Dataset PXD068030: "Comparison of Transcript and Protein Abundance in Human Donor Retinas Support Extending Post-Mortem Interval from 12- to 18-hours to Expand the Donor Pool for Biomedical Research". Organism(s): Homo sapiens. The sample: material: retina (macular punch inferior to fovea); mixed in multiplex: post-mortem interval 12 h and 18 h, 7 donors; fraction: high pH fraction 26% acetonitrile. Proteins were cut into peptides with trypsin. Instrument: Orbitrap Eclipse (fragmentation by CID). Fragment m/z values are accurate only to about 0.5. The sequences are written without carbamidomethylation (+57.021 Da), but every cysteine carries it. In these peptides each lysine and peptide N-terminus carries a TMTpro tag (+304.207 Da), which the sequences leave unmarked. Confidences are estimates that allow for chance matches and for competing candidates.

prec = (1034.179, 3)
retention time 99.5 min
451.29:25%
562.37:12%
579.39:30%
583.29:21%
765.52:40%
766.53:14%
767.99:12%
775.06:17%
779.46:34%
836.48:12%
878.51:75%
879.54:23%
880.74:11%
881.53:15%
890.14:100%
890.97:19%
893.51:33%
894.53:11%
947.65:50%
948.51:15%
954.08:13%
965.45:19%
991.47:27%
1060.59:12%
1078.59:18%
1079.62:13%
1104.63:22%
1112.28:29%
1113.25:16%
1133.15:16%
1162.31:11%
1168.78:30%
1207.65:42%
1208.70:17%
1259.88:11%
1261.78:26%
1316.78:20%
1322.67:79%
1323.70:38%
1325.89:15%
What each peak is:
y1+: 451.29
y2+: 579.39
y3+: 765.52
y4+: 836.48
y5+: 893.51
y6+: 1079.62
y10++: 767.99
y12++: 890.14
y13++: 947.65
y16++: 1112.28
y19++: 1259.88
b2+: 583.29
b4+: 779.46
b5+: 878.51
b6+: 965.45
b7+: 1078.59
b8+: 1207.65
b9+: 1322.67
b14++: 954.08
b16++: 1104.63
b17++: 1133.15
b18++: 1168.78
b19++: 1261.78
b20++: 1325.89
y2-NH3+: 562.37
b7-H2O+: 1060.59
b11-H2O++: 775.06
b20-H2O++: 1316.78
y3+ M+1: 766.53
b5+ M+1: 879.54
y5+ M+1: 894.53
b8+ M+1: 1208.70
b9+ M+1: 1323.70
Best match: DYPVVSIEDPFD[Dehydrated]QDDWGAWQK
Match confidence: long shot, 35%
Not ruled out: DYPVVSIEDPFDQD[Dehydrated]DWGAWQK - long shot, 35%; DYPVVSIEDPFDQDD[Dehydrated]WGAWQK - long shot, 15%
Protein match: Alpha-enolase (ENO1, P06733)
Protein positions: 286-306
Organism: Homo sapiens
Measured neutral mass: 3099.515 Da